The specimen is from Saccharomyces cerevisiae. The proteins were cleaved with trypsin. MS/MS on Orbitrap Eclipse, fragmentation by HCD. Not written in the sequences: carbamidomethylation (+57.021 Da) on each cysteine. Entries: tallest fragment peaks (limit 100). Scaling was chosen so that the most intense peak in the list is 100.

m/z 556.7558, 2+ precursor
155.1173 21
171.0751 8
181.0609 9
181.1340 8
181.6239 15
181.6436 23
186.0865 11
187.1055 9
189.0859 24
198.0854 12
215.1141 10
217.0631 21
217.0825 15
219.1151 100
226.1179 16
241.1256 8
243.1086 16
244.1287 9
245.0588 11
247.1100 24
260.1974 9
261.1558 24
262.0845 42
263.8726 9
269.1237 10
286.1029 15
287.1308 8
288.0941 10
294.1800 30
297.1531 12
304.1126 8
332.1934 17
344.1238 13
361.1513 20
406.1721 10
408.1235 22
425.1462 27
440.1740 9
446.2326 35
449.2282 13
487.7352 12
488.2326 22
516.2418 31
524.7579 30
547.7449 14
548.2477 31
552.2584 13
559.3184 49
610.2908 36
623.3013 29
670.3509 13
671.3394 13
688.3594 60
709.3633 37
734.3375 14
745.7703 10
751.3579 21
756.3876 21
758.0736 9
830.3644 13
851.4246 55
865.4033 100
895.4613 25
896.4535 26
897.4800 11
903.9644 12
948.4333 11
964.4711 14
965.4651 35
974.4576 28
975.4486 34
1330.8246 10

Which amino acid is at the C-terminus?
Lysine, written K.

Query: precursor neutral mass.
1111.497 Da, where the mass equals 2 times (m/z − 1.00728).

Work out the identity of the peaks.
| m/z | ion |
|---|---|
| 261.1558 | y2 |
| 332.1934 | y3 |
| 446.2326 | y4 |
| 559.3184 | y5 |
| 688.3594 | y6 |
| 851.4246 | y7 |
| 965.4651 | y8 |
| 262.0845 | b2 |
| 425.1462 | b3 |
| 244.1287 | y2-NH3 |
| 670.3509 | y6-H2O |
| 671.3394 | y6-NH3 |
| 948.4333 | y8-NH3 |
| 198.0854 | b2-CH4SO |
| 245.0588 | b2-NH3 |
| 361.1513 | b3-CH4SO |
| 408.1235 | b3-NH3 |
| 524.7579 | precursor-CH4SO 2+ |
| 547.7449 | precursor-H2O 2+ |
| 548.2477 | precursor-NH3 2+ |

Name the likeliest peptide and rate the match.
M(+15.99)NYELNANK - 0.99